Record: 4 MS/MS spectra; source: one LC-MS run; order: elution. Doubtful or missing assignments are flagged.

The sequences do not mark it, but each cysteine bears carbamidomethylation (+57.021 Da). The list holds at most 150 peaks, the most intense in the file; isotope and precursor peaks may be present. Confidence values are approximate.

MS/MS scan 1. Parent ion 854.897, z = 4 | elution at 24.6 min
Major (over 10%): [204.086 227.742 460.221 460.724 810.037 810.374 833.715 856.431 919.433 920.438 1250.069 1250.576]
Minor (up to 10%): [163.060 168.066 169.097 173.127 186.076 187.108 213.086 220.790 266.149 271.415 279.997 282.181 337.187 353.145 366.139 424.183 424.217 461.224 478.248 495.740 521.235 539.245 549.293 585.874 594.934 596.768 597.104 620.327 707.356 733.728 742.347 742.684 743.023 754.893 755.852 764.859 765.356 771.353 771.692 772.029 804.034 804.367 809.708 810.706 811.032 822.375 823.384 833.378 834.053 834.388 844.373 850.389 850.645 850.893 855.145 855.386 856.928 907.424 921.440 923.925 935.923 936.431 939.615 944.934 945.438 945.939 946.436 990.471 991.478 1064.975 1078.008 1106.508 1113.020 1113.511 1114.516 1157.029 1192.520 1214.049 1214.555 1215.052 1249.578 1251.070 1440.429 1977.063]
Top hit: VSLGDSAQM(ox)PSAHHGPQATPPAASDAPDSAATTEK
Certainty: fairly confident, 90%
Peak identities: 478.248: y4; 549.293: y5; 620.327: y6; 707.356: y7; 822.375: y8; 919.433: y9; 460.221: y9 2+; 990.471: y10; 495.740: y10 2+; 1192.520: y12; 596.768: y12 2+; 764.859: y16 2+; 850.893: y18 2+; 1106.508: y34 3+; 187.108: b2; 944.934: b19 2+; 1113.020: b23 2+; 742.347: b23 3+; 771.353: b24 3+; 1214.049: b25 2+; 809.708: b25 3+; 1249.578: b26 2+; 833.378: b26 3+; 755.852: y16-H2O 2+; 169.097: b2-H2O; 282.181: b3-H2O; 935.923: b19-H2O 2+; 936.431: b19-NH3 2+; 850.389: p-H2O 4+; 850.645: p-NH3 4+; 266.149: int PPA; 337.187: int PPAA; 424.217: int PPAAS; 539.245: int PPAASD; 460.724: y9 2+ iso1; 461.224: y9 2+ iso2; 742.684: b23 3+ iso1; 743.023: b23 3+ iso2; 765.356: y16 2+ iso1; 771.692: b24 3+ iso1; 772.029: b24 3+ iso2; 823.384: y8 iso1; 833.715: b26 3+ iso1; 834.053: b26 3+ iso2; 834.388: b26 3+ iso3; 920.438: y9 iso1; 921.440: y9 iso2; 945.438: b19 2+ iso1; 945.939: b19 2+ iso2; 946.436: b19 2+ iso3; 991.478: y10 iso1; 1214.555: b25 2+ iso1; 1215.052: b25 2+ iso2

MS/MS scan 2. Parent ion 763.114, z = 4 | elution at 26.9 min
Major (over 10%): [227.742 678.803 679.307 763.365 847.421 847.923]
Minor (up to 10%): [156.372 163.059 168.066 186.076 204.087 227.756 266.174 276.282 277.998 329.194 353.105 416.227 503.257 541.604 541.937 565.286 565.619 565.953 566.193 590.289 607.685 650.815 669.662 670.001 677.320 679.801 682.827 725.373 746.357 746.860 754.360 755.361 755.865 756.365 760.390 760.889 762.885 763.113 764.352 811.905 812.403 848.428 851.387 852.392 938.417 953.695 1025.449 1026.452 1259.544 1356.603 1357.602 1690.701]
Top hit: SSPKEELHPTTSSQLAPSFSSSSSSSSGPR
Certainty: fairly confident, 90%
Peak identities: 329.194: y3; 416.227: y4; 503.257: y5; 590.289: y6; 677.320: y7; 851.387: y9; 938.417: y10; 1025.449: y11; 1259.544: y13; 1356.603: y14; 678.803: y14 2+; 811.905: b15 2+; 541.604: b15 3+; 847.421: b16 2+; 565.286: b16 3+; 754.360: b7-NH3; 682.827: b13-NH3 2+; 763.113: p 4+; 541.937: b15 3+ iso1; 565.619: b16 3+ iso1; 565.953: b16 3+ iso2; 679.307: y14 2+ iso1; 755.361: b7-NH3 iso1; 756.365: b7-NH3 iso2; 812.403: b15 2+ iso1; 847.923: b16 2+ iso1; 848.428: b16 2+ iso2; 852.392: y9 iso1; 1026.452: y11 iso1; 1357.602: y14 iso1

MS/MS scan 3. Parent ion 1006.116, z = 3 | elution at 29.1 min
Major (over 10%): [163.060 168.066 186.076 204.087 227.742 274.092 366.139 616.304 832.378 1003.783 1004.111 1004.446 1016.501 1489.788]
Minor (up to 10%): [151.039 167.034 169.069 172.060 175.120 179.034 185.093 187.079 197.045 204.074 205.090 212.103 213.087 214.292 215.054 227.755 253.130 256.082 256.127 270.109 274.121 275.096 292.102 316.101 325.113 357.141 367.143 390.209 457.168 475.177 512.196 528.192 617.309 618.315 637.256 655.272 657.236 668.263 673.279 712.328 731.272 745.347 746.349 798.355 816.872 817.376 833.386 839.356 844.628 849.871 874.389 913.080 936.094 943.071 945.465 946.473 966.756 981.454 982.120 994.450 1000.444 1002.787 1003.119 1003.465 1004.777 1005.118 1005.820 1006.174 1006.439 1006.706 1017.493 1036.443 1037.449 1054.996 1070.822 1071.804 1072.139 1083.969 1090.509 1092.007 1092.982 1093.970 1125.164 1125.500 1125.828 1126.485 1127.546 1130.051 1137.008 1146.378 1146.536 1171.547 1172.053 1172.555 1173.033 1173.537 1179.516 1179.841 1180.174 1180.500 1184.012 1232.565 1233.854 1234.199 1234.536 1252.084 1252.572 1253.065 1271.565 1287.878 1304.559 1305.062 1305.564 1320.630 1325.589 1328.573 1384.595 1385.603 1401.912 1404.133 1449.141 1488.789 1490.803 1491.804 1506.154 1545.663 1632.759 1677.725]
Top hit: GDGGSTPTPGDSLQNPDTSSEALSEPESQR
Certainty: fairly confident, 90%
Peak identities: 175.120: y1; 390.209: y3; 616.304: y5; 745.347: y6; 832.378: y7; 945.465: y8; 1016.501: y9; 1232.565: y11; 816.872: y15 2+; 994.450: y18 2+; 1271.565: y24 2+; 475.177: b6; 673.279: b8; 1384.595: b15; 457.168: b6-H2O; 655.272: b8-H2O; 1000.444: p-NH3 3+; 617.309: y5 iso1; 618.315: y5 iso2; 746.349: y6 iso1; 817.376: y15 2+ iso1; 833.386: y7 iso1; 946.473: y8 iso1; 1385.603: b15 iso1

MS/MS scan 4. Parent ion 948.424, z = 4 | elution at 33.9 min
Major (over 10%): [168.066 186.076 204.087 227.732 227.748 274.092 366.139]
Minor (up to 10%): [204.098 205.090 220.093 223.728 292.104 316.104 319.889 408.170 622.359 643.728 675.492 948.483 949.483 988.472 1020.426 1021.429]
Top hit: SLTGQNTATNPPGLTGVGFSSSSSSSSSSSPSNENATSNS
Certainty: tentative, 60%
Not ruled out: something unlisted [tentative, 40%]
Peak identities: 220.093: y2; 408.170: y4; 1020.426: y10; 988.472: b10; 1021.429: y10 iso1

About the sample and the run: Proteolytic enzyme: trypsin. Fragmentation technique: HCD.